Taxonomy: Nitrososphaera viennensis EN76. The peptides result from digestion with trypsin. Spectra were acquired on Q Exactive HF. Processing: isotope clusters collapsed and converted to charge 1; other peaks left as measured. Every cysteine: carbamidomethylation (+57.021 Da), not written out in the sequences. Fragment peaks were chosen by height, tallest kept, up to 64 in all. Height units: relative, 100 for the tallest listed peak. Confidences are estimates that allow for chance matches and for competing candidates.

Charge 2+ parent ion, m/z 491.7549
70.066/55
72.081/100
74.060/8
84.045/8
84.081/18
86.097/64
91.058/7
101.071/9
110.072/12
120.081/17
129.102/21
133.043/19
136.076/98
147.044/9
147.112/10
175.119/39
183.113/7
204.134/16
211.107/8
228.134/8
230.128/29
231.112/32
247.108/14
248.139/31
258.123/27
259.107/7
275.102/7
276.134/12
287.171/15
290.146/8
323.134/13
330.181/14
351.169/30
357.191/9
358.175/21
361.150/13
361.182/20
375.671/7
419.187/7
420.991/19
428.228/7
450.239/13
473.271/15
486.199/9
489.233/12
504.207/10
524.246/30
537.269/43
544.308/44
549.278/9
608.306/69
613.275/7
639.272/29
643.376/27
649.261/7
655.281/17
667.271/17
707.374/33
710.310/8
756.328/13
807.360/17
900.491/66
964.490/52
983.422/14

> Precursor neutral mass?
With 1.00728 as the proton mass, (m/z − 1.00728) × 2 = 981.495 Da.

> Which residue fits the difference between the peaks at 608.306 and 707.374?
The spacing of 99.068 matches valine (V), whose residue mass is 99.068.

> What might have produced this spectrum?
QFVASVM(ox)GK
Confidence: 99%
Could also be: none

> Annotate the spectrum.
72.081 (immonium V); 84.045 (immonium Q-NH3); 84.081 (immonium K-NH3); 101.071 (a1+); 120.081 (immonium F); 129.102 (y1-H2O+); 147.112 (y1+); 204.134 (y2+); 248.139 (a2+); 258.123 (b2-H2O+); 259.107 (b2-NH3+); 276.134 (b2+); 287.171 (y3-CH4SO+); 351.169 (y3+); 357.191 (b3-H2O+); 358.175 (b3-NH3+); 428.228 (b4-H2O+); 450.239 (y4+); 473.271 (y5-CH4SO+); 537.269 (y5+); 544.308 (y6-CH4SO+); 608.306 (y6+); 643.376 (y7-CH4SO+); 707.374 (y7+)

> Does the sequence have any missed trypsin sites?
None present.